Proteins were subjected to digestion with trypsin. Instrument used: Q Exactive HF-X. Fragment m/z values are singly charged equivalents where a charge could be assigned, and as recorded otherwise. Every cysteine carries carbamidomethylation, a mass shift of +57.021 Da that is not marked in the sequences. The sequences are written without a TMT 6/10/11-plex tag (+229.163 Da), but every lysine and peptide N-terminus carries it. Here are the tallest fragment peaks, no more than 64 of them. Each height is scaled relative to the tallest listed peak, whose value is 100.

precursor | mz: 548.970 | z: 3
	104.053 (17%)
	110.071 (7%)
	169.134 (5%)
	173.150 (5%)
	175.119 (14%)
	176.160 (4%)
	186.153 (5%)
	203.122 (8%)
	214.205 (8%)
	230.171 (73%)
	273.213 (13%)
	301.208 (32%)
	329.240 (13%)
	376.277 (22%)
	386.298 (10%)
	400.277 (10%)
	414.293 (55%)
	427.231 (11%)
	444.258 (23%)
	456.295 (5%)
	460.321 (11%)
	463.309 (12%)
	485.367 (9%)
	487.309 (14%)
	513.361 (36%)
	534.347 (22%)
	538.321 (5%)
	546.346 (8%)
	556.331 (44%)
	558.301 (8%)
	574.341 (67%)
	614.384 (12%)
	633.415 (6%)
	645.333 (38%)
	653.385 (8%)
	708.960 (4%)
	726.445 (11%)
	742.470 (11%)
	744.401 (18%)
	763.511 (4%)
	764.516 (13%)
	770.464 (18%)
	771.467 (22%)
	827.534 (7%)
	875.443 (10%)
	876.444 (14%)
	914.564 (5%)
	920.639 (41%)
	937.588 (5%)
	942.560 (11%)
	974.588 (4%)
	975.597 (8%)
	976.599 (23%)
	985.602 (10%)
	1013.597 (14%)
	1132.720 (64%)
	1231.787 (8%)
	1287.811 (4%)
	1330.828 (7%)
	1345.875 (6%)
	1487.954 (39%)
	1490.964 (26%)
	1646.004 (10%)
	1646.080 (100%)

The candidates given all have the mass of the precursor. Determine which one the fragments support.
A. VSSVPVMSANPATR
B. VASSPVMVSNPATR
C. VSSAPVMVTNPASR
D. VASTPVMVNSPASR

(B)
b and y ions that find a matching peak: 4 for A, 11 for B, 7 for C and 4 for D.

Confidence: confident
Identified fragments:
* 104.053 = immonium M
* 175.119 = y_1
* 230.171 = whole tag
* 329.240 = b_1
* 400.277 = b_2
* 427.231 = y_4-NH3
* 444.258 = y_4
* 487.309 = b_3
* 546.346 = a_4
* 556.331 = b_4-H2O
* 558.301 = y_5
* 574.341 = b_4
* 645.333 = y_6
* 653.385 = b_5-H2O
* 742.470 = a_6
* 744.401 = y_7
* 770.464 = b_6
* 875.443 = y_8